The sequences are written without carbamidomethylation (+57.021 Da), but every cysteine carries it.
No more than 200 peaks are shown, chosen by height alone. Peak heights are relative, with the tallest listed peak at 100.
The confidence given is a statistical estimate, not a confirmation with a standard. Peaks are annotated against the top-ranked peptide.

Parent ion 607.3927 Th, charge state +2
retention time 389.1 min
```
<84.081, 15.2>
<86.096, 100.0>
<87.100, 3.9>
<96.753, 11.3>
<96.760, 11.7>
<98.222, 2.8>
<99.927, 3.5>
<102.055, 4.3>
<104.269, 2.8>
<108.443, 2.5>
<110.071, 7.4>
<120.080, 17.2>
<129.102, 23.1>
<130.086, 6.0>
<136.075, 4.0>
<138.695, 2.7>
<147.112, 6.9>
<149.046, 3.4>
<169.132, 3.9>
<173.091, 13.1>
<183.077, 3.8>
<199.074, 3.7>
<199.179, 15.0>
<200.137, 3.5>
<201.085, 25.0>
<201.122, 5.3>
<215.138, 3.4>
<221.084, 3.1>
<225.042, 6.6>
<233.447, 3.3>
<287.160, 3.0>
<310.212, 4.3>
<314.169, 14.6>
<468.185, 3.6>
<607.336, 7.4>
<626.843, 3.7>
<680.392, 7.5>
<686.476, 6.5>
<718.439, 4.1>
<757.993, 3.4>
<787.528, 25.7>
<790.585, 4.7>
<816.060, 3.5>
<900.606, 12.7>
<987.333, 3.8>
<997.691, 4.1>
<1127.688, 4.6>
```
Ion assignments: y1 +K = 147.112 | y6 = 686.476 | y7 +T = 787.528 | y8 +I = 900.606 | b2 +EA = 201.085 | b3 +L = 314.169 | y1-H2O = 129.102 | y1-NH3 = 130.086 | b2-H2O = 183.077 | a1 = 102.055 | a2 = 173.091 | int(TV) = 201.122 | int(IT) = 215.138 | immonium K-NH3 = 84.081 | immonium L/I = 86.096 | immonium L/I M+1 = 87.100
ID: EALITVLTILK
Confidence in the match: very strong
Chemical formula: C57H104N12O16 | Mass error: +1.3 ppm | Intensity explained: 62% | Cleavages seen: 5 of 10 | Source protein: Proteasome subunit alpha type (TRIADDRAFT_19919, B3RIP1) | Protein positions: 193-203 | Precursor neutral mass: 1212.771 Da | Order taken from the database: E1-A2, V6-L10

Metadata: The sample under study is from Trichoplax sp. H2. Sample details: material: whole animals. Enzyme: trypsin. Instrument: Q Exactive; fragmentation: HCD.